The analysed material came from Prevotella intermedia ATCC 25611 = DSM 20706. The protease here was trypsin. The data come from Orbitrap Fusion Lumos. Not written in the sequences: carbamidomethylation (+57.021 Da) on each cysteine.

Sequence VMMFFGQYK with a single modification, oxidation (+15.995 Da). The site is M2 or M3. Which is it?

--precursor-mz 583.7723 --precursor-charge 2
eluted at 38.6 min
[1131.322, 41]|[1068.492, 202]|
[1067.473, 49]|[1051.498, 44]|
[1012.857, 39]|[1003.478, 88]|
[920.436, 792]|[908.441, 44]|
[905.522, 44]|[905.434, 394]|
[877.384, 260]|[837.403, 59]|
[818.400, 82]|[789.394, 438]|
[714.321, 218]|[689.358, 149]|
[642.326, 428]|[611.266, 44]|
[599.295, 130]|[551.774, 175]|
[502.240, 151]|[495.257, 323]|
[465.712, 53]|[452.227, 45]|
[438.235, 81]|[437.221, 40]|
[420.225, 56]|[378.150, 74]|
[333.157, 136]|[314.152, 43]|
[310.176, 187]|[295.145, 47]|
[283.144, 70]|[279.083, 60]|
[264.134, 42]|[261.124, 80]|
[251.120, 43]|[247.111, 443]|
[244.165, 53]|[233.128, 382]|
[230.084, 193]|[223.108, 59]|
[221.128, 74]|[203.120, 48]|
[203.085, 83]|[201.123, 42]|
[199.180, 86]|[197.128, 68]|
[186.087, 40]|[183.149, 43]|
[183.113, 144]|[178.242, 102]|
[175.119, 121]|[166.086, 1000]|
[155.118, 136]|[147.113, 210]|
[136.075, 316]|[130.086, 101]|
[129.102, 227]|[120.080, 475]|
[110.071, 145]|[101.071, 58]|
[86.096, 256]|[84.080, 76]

It is M2, and not M3, that fits b2+ at 247.111 and y7+ at 920.436. The modified residue is M2: VM(+15.99)MFFGQYK.

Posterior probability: 99%
Assignments: K-NH3 immonium 84.080, Q immonium 101.071, F immonium 120.080, y1-H2O+ 129.102, y1-NH3+ 130.086, Y immonium 136.075, y1+ 147.113, b2-CH4SO+ 183.113, b2+ 247.111, y2+ 310.176, b3-CH4SO+ 314.152, int. FGQ 333.157, b3+ 378.150, y3-H2O+ 420.225, y3+ 438.235, y4+ 495.257, precursor-CH4SO++ 551.774, y5+ 642.326, y6+ 789.394, y7+ 920.436, y8-CH4SO+ 1003.478, y8+ 1067.473